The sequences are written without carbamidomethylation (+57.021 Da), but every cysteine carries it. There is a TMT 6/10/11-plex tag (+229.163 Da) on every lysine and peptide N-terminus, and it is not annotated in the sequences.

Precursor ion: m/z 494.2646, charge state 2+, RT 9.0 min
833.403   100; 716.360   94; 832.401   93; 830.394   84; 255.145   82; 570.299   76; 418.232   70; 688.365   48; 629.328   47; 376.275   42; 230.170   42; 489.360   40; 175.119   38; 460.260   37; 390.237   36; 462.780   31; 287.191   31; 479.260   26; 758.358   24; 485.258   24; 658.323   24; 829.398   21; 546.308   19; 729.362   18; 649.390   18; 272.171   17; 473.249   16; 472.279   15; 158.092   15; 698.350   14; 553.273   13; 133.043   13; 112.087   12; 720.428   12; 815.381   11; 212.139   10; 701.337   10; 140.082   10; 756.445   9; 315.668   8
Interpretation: GMPGGSPR
Confidence: 99%
Close rivals: -
Formula: C38[13C]4H71N12[15N]O12S
Theoretical neutral mass: 986.5170 Da
Mass error: -2.4 ppm
Intensity explained: 51%
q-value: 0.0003
From protein: Prohibitin (CTHT_0057460, G0SCJ5)
Protein positions: 29-36
Taxon: Chaetomium thermophilum
Fragment matches:
* 175.12 = y1 +R
* 272.17 = y2 +P
* 473.25 = y5 +GGS
* 570.30 = y6 +P
* 701.34 = y7 +M
* 287.19 = b1 +G
* 418.23 = b2 +M
* 629.33 = b5 +PGG
* 716.36 = b6 +S
* 158.09 = y1-NH3
* 255.15 = y2-NH3
* 553.27 = y6-NH3
* 698.35 = b6-H2O
* 390.24 = a2
* 688.37 = a6
* 485.26 = parent-H2O^2+
* 112.09 = Imm-R-NH3
* 230.17 = tag ion

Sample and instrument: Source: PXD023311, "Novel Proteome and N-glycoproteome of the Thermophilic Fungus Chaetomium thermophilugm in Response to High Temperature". Organism(s): Thermochaetoides thermophila. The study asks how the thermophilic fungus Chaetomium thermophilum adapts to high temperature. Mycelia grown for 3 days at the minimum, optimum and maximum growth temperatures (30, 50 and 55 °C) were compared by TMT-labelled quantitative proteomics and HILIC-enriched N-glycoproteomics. Digestion of the proteins employed trypsin. Spectra from Q Exactive Plus, fragmentation method HCD.